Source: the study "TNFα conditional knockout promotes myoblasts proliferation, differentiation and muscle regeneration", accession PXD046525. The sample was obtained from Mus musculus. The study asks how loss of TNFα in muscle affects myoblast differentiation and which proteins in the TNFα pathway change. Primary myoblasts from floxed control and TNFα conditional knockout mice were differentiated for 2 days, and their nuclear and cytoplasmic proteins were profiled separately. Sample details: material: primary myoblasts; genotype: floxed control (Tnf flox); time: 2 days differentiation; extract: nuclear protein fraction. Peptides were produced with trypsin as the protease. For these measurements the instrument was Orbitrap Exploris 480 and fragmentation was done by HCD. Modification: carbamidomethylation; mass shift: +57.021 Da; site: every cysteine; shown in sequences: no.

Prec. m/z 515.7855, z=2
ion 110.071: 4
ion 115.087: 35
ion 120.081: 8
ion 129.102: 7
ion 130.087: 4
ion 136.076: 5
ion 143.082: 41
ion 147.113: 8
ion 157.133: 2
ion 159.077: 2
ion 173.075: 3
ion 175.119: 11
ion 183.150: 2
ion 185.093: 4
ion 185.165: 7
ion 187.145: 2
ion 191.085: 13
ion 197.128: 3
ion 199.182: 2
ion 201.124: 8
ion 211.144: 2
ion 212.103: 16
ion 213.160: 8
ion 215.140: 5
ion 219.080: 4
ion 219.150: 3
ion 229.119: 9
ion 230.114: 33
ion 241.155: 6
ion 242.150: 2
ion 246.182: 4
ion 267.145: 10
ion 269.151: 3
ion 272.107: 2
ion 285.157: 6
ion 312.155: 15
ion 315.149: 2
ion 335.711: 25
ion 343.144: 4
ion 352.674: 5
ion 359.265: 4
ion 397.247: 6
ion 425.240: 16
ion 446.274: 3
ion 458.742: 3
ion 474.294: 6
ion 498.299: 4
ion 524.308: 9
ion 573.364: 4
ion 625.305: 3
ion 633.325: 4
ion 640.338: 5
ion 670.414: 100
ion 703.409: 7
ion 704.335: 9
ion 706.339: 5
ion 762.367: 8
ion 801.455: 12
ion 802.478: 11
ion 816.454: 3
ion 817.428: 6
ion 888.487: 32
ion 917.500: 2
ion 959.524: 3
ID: AASMPVDIVK - high
PTMs: none; Chemical formula: C45H79N11O14S; Calculated monoisotopic mass: 1029.5529 Da; Error: +3.5 ppm; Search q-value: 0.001; Precursor neutral mass: 1029.556 Da; Residues the ladder does not order: none
Assigned peaks: y6 (670.414) | b2 (143.082) | a2 (115.087) | b3 (230.114) | y8 (888.487) | y6++ (335.711) | int(PVDI) (425.240) | b3-H2O (212.103) | int(PVD) (312.155) | int(SM-CO) (191.085) | y7 (801.455) | int(DI) (229.119) | int(PVDIV) (524.308) | int(IV) (213.160) | y1 (147.113) | int(DI-CO) (201.124) | y1-H2O (129.102) | int(IV-CO) (185.165) | y4 (474.294) | y1-NH3 (130.087) | int(SM) (219.080) | y5 (573.364) | y2 (246.182) | y3 (359.265) | b4-H2O (343.144) | int(PV) (197.128) | y9 (959.524) | int(AS) (159.077)